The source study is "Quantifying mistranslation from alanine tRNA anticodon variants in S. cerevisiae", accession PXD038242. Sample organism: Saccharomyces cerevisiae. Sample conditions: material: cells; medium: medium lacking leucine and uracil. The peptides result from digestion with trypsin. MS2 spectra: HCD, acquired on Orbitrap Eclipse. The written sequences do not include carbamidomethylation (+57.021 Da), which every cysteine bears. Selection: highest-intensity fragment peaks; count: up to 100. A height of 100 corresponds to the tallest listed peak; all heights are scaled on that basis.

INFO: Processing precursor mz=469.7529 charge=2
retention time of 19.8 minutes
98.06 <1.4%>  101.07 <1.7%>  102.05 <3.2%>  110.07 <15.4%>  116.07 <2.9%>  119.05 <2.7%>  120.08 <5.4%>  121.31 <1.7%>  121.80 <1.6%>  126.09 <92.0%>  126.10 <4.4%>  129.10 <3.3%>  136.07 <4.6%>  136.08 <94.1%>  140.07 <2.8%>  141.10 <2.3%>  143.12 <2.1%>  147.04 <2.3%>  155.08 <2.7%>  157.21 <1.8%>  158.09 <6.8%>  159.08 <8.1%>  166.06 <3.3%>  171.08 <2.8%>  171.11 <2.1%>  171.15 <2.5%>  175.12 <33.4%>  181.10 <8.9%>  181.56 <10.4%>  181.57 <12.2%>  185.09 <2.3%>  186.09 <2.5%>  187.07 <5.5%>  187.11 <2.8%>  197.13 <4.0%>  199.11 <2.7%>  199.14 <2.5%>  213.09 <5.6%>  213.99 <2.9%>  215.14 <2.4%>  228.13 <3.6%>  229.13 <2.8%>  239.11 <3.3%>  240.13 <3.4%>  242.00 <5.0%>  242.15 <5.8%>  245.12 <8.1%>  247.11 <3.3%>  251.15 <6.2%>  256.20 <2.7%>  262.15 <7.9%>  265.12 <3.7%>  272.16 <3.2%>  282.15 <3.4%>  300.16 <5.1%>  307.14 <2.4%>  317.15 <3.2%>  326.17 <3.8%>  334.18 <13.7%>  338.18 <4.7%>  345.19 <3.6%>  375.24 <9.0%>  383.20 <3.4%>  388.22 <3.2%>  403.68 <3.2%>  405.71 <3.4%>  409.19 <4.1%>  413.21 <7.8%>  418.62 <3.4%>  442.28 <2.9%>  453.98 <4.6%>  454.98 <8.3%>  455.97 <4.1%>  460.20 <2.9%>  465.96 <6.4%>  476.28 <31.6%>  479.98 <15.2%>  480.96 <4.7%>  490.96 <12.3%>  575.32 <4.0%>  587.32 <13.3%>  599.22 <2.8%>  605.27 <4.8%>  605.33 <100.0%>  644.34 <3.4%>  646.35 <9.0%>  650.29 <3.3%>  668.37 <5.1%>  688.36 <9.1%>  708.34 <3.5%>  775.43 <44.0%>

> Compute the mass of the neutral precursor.
937.491 Da, from (m/z − 1.00728) × 2.

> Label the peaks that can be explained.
{"175.12": "y1", "262.15": "y2", "375.24": "y3", "476.28": "y4", "605.33": "y5", "775.43": "y6", "388.22": "y6^2", "334.18": "b2", "158.09": "y1-17", "245.12": "y2-17", "587.32": "y5-18", "317.15": "b2-17", "197.13": "internal TL-18", "215.14": "internal TL", "272.16": "internal K(+42.01)E-28", "282.15": "internal K(+42.01)E-18", "300.16": "internal K(+42.01)E", "102.05": "E immonium", "126.09": "K(ac)-17 immonium", "136.08": "Y immonium", "143.12": "K(ac) immonium"}

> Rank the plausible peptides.
YK(+42.01)ETLSR (almost certain)

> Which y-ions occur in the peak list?
y1, y2, y3, y4, y5 and y6.